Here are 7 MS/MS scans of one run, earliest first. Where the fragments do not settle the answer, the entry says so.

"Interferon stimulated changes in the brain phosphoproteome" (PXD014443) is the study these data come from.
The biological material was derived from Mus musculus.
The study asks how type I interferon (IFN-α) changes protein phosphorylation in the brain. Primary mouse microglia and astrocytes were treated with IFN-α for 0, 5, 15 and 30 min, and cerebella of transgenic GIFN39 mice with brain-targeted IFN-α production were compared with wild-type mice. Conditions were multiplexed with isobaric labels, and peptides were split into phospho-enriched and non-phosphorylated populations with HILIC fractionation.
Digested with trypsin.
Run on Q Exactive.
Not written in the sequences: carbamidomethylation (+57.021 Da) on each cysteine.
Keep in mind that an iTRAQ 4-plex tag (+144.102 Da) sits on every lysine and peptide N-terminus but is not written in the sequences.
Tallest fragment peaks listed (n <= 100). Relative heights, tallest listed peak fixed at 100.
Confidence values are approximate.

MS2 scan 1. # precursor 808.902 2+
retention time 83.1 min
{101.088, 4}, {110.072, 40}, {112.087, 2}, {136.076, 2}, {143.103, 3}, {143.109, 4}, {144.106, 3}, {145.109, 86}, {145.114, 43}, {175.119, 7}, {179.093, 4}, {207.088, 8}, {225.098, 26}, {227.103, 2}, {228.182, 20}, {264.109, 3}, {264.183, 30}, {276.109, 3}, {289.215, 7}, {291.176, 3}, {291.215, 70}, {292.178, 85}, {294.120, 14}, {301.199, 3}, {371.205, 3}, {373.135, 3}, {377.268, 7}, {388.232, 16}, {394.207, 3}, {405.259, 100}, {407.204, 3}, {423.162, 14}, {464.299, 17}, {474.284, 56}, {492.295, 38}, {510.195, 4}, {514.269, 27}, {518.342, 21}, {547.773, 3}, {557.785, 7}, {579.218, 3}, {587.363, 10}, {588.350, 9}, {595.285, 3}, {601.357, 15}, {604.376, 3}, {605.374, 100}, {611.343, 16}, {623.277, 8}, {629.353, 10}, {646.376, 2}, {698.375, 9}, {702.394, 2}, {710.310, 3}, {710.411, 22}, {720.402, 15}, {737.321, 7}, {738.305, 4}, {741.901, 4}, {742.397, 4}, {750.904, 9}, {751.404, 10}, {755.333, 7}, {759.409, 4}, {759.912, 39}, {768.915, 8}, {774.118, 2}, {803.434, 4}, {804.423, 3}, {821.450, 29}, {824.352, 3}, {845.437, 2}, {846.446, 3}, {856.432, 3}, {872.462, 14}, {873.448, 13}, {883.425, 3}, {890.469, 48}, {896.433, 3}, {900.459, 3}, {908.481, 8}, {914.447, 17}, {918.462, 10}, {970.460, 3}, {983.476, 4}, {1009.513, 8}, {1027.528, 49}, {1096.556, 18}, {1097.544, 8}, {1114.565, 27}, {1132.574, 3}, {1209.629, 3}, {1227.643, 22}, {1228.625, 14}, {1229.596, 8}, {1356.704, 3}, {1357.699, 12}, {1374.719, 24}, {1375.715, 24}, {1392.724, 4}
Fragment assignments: 110.072: imm(H), 145.109: intact tag, 207.088: SH-H2O internal, 225.098: SH internal, 264.183: a1, 291.215: y1, 292.178: b1, 377.268: a2, 388.232: y2-NH3, 405.259: b2, 464.299: a3, 474.284: b3-H2O, 492.295: b3, 514.269: y8-H3PO4^2, 518.342: y3, 557.785: b9-H3PO4^2, 587.363: y4-H2O, 588.350: y4-NH3, 601.357: a4, 605.374: y4, 611.343: b4-H2O, 629.353: b4, 698.375: b5-H3PO4, 702.394: y5-H2O, 720.402: y5, 759.912: parent-H3PO4^2, 803.434: y6-H2O, 804.423: y6-NH3, 821.450: y6, 890.469: y7-H3PO4, 914.447: b7-H3PO4, 1027.528: y8-H3PO4, 1114.565: b9-H3PO4, 1227.643: y10-H3PO4
Call: FLSHS(ph)TDSLNK 0.95
Monoisotopic mass: 1615.7851 Da; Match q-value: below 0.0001; Protein match: A-kinase anchor protein 13 (Akap13, E9Q394); Position in protein: 1888-1898; Observed mass: 1615.789 Da

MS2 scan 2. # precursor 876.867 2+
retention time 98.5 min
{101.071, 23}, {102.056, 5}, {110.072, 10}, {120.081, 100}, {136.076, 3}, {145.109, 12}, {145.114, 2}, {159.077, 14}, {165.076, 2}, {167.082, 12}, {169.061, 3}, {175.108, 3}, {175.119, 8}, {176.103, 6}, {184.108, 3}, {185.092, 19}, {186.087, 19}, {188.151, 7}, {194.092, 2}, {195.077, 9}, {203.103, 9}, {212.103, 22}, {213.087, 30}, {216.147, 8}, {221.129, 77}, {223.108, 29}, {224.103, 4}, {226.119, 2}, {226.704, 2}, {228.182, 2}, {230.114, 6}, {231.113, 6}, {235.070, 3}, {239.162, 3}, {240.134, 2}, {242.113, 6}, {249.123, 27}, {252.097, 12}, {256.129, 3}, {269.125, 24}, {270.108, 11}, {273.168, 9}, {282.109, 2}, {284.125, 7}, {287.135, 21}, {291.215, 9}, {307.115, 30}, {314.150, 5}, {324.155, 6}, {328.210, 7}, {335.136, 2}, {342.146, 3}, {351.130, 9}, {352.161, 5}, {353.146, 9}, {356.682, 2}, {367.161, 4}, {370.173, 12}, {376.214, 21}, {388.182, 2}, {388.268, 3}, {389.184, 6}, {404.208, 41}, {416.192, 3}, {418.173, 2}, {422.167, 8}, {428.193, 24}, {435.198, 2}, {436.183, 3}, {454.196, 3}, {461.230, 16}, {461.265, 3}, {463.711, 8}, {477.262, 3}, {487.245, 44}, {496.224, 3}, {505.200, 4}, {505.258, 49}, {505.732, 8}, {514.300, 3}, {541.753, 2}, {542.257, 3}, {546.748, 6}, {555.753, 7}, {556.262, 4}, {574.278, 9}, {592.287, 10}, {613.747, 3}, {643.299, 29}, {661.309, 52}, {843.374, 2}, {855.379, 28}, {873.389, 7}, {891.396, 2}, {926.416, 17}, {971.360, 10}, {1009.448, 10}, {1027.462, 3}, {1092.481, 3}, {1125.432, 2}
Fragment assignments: 101.071: imm(Q), 120.081: imm(F), 145.109: intact tag, 188.151: a1, 216.147: b1, 223.108: y2, 269.125: TGQ-H2O internal, 273.168: b2, 284.125: PDA internal, 287.135: TGQ internal, 324.155: y3, 376.214: a3, 388.182: TTGQ internal, 404.208: b3, 477.262: a4, 487.245: b4-H2O, 505.258: b4, 574.278: b5-H2O, 592.287: b5, 661.309: b6-H3PO4, 873.389: b8-H3PO4, 971.360: b8, 1125.432: b10-H2O
Call: AGMTSS(ph)PDATTGQTFG 0.90; alternatively AGMTSSPDAT(ph)TGQTFG 0.05
The site of the modification is ambiguous.
Monoisotopic mass: 1751.7195 Da; Observed mass: 1751.719 Da

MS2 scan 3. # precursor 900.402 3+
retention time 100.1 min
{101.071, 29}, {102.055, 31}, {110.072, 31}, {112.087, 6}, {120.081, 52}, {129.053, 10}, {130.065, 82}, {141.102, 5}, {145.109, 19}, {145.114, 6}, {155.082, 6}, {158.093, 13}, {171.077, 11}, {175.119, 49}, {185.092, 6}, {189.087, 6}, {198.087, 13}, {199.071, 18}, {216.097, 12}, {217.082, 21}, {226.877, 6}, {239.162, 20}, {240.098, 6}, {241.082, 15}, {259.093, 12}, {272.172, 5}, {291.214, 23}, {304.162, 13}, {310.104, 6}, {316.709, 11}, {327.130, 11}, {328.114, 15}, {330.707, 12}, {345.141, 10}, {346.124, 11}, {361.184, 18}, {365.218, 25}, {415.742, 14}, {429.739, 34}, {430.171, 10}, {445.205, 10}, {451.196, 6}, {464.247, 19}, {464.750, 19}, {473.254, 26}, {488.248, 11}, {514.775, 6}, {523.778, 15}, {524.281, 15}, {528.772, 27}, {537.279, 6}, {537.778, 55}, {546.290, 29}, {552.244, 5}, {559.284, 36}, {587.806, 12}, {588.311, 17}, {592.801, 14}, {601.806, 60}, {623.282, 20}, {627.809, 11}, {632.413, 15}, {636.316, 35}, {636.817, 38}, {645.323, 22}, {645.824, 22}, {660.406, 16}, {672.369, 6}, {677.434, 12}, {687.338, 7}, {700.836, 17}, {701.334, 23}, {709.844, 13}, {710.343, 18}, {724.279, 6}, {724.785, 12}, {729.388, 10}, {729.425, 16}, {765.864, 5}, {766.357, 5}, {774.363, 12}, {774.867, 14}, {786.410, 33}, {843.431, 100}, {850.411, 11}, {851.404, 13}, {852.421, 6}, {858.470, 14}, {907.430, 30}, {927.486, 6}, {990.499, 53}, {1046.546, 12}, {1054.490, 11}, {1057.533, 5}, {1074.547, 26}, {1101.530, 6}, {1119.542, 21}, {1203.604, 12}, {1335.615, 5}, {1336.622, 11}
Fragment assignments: 101.071: imm(Q), 102.055: imm(E), 112.087: imm(R-NH3), 120.081: imm(F), 145.109: intact tag, 158.093: y1-NH3, 175.119: y1, 304.162: y2, 327.130: SEQ-H2O internal, 328.114: ESE-H2O internal, 330.707: b3^2, 345.141: SEQ internal, 346.124: ESE internal, 365.218: b4-H3PO4^2, 429.739: b5-H3PO4^2, 451.196: y3, 473.254: b6-H3PO4^2, 488.248: y4-CH4SO, 537.778: b7-H3PO4^2, 552.244: y4, 559.284: y5-CH4SO, 601.806: b8-H3PO4^2, 623.282: y5, 632.413: a3, 645.323: b9-H3PO4^2, 645.824: b9-H3PO4^2 iso1, 660.406: b3, 672.369: y6-CH4SO, 709.844: b10-H3PO4^2, 710.343: b10-H3PO4^2 iso1, 729.388: y7-CH4SO, 729.425: b4-H3PO4, 774.363: b11-H3PO4^2, 774.867: b11-H3PO4^2 iso1, 786.410: y8-CH4SO, 843.431: y9-CH4SO, 850.411: y8, 858.470: b5-H3PO4, 907.430: y9, 990.499: y10-CH4SO, 1054.490: y10, 1074.547: b7-H3PO4, 1119.542: y11-CH4SO, 1335.615: y13-CH4SO
Call: KGWS(ph)ESEQSEEFGGGIATM(ox)ER 0.98
Monoisotopic mass: 2698.1826 Da; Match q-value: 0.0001; Protein match: LIM domain and actin-binding protein 1 (Lima1, Q9ERG0); Position in protein: 612-632; Observed mass: 2698.184 Da

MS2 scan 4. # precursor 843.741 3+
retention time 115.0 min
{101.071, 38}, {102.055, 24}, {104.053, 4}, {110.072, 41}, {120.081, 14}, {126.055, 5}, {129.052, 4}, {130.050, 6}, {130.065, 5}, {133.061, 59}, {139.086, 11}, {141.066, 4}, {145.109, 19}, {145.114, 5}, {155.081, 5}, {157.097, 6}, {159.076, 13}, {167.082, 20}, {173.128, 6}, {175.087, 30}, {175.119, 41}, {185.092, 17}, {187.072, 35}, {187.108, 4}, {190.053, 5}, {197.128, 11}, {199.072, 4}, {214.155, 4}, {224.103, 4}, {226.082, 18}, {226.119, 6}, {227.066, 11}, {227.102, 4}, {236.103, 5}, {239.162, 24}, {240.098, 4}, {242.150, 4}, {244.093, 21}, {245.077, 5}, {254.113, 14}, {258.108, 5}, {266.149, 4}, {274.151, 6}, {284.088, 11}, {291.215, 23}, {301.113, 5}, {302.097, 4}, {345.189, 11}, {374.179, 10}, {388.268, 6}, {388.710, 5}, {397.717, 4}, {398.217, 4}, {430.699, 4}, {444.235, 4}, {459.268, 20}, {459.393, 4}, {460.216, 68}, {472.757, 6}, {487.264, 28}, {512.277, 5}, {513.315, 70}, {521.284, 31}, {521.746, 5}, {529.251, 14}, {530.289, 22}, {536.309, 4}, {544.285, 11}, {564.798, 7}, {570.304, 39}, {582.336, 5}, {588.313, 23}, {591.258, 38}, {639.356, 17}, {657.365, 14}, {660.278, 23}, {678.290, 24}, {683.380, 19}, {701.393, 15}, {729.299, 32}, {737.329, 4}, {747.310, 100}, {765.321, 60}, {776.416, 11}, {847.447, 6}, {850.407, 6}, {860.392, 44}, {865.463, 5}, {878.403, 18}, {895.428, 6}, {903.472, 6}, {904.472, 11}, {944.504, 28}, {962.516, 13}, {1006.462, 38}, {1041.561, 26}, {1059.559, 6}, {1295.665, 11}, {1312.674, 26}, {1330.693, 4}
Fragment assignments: 101.071: imm(Q), 102.055: imm(E), 104.053: imm(M), 110.072: imm(H), 145.109: intact tag, 157.097: PS-CO internal, 159.076: AD-CO internal, 167.082: PS-H2O internal, 175.119: y1, 185.092: PS internal, 187.072: AD internal, 214.155: IQ-CO internal, 226.119: PQ internal, 242.150: IQ internal, 266.149: PPA internal, 274.151: b1, 345.189: b2, 388.710: y7-H3PO4^2, 460.216: b3, 472.757: y9-H3PO4^2, 513.315: y4, 521.284: y10-H3PO4^2, 521.746: y9^2, 564.798: y11-H3PO4^2, 582.336: y5-H3PO4, 591.258: b4, 639.356: y6-H3PO4, 660.278: b5-H2O, 678.290: b5, 737.329: y6, 747.310: b6-H2O, 765.321: b6, 776.416: y7-H3PO4, 847.447: y8-H3PO4, 850.407: a7, 860.392: b7-H2O, 878.403: b7, 944.504: y9-H3PO4, 1006.462: b8, 1041.561: y10-H3PO4, 1312.674: y13-H3PO4
Call: EADMSSIQIPSSPPAHGS(ph)PQLR 0.95
Monoisotopic mass: 2528.1852 Da; Protein match: Serine/threonine-protein phosphatase 6 regulatory subunit 1 (Ppp6r1, Q7TSI3); Position in protein: 728-749; Observed mass: 2528.201 Da

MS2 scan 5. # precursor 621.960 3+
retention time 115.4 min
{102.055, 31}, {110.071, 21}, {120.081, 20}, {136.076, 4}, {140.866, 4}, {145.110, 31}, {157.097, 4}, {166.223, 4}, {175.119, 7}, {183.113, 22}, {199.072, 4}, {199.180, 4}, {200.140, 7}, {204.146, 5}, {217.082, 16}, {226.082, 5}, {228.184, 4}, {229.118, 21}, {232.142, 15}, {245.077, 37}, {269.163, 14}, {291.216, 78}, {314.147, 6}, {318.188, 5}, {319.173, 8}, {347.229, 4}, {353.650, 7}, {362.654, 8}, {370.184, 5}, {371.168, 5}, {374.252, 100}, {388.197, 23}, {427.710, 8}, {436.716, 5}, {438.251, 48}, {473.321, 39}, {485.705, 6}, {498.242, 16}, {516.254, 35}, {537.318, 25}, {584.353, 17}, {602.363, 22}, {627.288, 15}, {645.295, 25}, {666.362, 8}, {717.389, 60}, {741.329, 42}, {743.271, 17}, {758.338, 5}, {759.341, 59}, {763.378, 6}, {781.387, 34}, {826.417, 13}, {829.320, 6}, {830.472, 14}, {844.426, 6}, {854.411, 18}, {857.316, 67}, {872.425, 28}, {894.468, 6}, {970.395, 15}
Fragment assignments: 102.055: imm(E), 145.110: intact tag, 204.146: a1, 217.082: DE-CO internal, 229.118: LD internal, 232.142: b1, 245.077: DE internal, 269.163: y3^2, 291.216: y1, 319.173: b2, 374.252: y2-CH4SO, 388.197: b3-H3PO4, 438.251: y2, 473.321: y3-CH4SO, 516.254: b4-H3PO4, 537.318: y3, 602.363: y4-CH4SO, 645.295: b5-H3PO4, 666.362: y4, 717.389: y5-CH4SO, 743.271: b5, 759.341: b6-H3PO4, 763.378: y5-H2O, 781.387: y5, 829.320: a6, 830.472: y6-CH4SO, 857.316: b6, 872.425: b7-H3PO4, 894.468: y6, 970.395: b7
Call: SSS(ph)QENLLDEVM(ox)K 0.95
Monoisotopic mass: 1862.8576 Da; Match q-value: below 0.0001; Protein match: Girdin (Ccdc88a, Q5SNZ0); Position in protein: 1702-1714; Observed mass: 1862.858 Da

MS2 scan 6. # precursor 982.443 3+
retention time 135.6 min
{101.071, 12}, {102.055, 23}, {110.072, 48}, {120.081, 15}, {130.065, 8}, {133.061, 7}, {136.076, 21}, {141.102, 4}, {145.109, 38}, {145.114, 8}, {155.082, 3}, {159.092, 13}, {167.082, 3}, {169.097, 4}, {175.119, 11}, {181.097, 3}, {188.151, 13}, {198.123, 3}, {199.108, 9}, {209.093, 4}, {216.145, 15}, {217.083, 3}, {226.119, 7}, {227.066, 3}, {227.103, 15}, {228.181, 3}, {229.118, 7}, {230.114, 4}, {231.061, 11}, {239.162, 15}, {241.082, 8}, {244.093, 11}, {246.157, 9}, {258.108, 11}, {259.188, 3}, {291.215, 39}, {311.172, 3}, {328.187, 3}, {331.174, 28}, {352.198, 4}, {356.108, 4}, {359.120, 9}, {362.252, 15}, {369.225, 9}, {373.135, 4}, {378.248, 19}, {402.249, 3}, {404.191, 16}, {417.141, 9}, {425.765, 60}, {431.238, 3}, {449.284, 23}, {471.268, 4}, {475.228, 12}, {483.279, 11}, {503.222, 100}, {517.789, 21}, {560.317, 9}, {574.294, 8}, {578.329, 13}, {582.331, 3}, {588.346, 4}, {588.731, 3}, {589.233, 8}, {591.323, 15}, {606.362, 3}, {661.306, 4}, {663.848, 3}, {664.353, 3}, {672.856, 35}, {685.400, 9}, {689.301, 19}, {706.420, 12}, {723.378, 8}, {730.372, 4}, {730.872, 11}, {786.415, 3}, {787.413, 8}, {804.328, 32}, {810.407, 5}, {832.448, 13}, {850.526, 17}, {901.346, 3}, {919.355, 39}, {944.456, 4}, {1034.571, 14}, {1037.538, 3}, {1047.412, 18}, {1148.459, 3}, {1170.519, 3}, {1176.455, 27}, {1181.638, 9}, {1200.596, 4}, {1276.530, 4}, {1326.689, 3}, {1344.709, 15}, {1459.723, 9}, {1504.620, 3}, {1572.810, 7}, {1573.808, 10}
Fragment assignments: 101.071: imm(Q), 102.055: imm(E), 120.081: imm(F), 136.076: imm(Y), 145.109: intact tag, 159.092: imm(W), 188.151: a1, 216.145: b1, 217.083: ES internal, 229.118: EV internal, 230.114: QE-CO internal, 231.061: DD internal, 244.093: DQ internal, 258.108: QE internal, 291.215: y1, 328.187: VLD internal, 331.174: b2, 359.120: DDQ internal, 362.252: y2, 373.135: DQE internal, 402.249: KE internal, 417.141: DWD internal, 425.765: y5^2, 449.284: y3, 475.228: a4, 483.279: y6^2, 503.222: b4, 517.789: y7-H3PO4^2, 560.317: y4-H2O, 578.329: y4, 591.323: y8-H3PO4^2, 661.306: a5, 672.856: y9-H3PO4^2, 689.301: b5, 730.372: y10-H3PO4^2, 804.328: b6, 850.526: y5, 901.346: b7-H2O, 919.355: b7, 1034.571: y7-H3PO4, 1047.412: b8, 1148.459: a9, 1176.455: b9, 1181.638: y8-H3PO4, 1344.709: y9-H3PO4, 1459.723: y10-H3PO4, 1572.810: y11-H3PO4, 1573.808: y11-H3PO4 iso1
Call: ADGDWDDQEVLDYFS(ph)DKESAK 0.99
Monoisotopic mass: 2944.3017 Da; Protein match: Bcl-2-associated transcription factor 1 (Bclaf1, Q8K019); Position in protein: 369-389; Observed mass: 2944.307 Da

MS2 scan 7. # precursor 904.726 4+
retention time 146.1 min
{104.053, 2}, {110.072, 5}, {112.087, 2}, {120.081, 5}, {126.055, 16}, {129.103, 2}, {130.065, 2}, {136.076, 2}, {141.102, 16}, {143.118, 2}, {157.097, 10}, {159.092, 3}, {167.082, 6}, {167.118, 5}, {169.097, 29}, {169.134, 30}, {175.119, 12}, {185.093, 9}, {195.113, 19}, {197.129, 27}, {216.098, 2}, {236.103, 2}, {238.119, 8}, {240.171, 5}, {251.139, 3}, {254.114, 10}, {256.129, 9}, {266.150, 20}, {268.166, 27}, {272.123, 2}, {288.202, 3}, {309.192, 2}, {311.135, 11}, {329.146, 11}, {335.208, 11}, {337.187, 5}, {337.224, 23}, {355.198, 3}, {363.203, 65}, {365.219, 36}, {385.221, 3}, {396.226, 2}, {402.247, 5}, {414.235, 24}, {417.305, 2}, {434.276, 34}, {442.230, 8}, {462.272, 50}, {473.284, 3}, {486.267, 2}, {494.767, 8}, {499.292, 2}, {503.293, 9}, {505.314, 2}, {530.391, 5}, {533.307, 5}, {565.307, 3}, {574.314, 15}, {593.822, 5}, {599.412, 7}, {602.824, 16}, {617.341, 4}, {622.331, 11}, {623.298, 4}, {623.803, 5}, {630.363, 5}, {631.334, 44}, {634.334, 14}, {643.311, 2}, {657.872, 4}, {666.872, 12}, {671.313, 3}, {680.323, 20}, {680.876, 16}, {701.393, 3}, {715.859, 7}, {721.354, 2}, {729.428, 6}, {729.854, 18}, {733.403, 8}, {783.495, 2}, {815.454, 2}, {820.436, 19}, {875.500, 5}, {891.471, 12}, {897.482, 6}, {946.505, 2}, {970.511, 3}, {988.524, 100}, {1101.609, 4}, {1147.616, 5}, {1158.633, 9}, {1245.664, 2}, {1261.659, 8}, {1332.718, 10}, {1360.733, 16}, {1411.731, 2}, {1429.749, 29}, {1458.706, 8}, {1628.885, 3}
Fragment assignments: 104.053: imm(M), 112.087: imm(R-NH3), 129.103: GV-CO internal, 141.102: AP-CO internal, 157.097: GV internal, 167.082: PS-H2O internal, 167.118: PP-CO internal, 169.097: AP internal, 169.134: VP-CO internal, 175.119: y1, 185.093: PS internal, 195.113: PP internal, 197.129: VP internal, 216.098: TN internal, 238.119: PAS-H2O internal, 254.114: PSS-H2O internal, 256.129: PAS internal, 266.150: APP internal, 268.166: PVA internal, 272.123: PSS internal, 288.202: y2, 329.146: DGGV internal, 355.198: AVPS internal, 363.203: APPP internal, 365.219: PVAP internal, 385.221: y3-NH3, 402.247: y3, 417.305: b1, 442.230: PSSGL internal, 462.272: PVAPP internal, 473.284: b7-H3PO4^2, 486.267: y4-NH3, 494.767: y9^2, 503.293: y4, 530.391: b2, 574.314: b9-H3PO4^2, 599.412: b3-H3PO4, 602.824: b10-H3PO4^2, 623.298: b9^2, 623.803: b9^2 iso1, 631.334: b11-H3PO4^2, 634.334: y5, 671.313: b11-H2O^2, 680.323: b11^2, 680.876: b12-H3PO4^2, 729.854: b12^2, 733.403: y6, 820.436: y7, 891.471: y8, 897.482: y18^2, 970.511: y9-H2O, 988.524: y9, 1101.609: y10, 1147.616: b9-H3PO4, 1158.633: y11, 1245.664: y12, 1261.659: b11-H3PO4, 1360.733: b12-H3PO4, 1411.731: y14-H2O, 1429.749: y14, 1458.706: b12
Call: KLS(ph)TTGSSDGGVPVAPPPAVPSSGLPASVMTNIR 0.55; alternatively KLST(ph)TGSSDGGVPVAPPPAVPSSGLPASVMTNIR 0.15; alternatively KLSTTGS(ph)SDGGVPVAPPPAVPSSGLPASVMTNIR 0.10; alternatively KLSTT(ph)GSSDGGVPVAPPPAVPSSGLPASVMTNIR 0.10
The site of the modification is ambiguous.
Protein match: TSC22 domain family protein 1 (Tsc22d1, P62500); Position in protein: 261-294; Observed mass: 3614.875 Da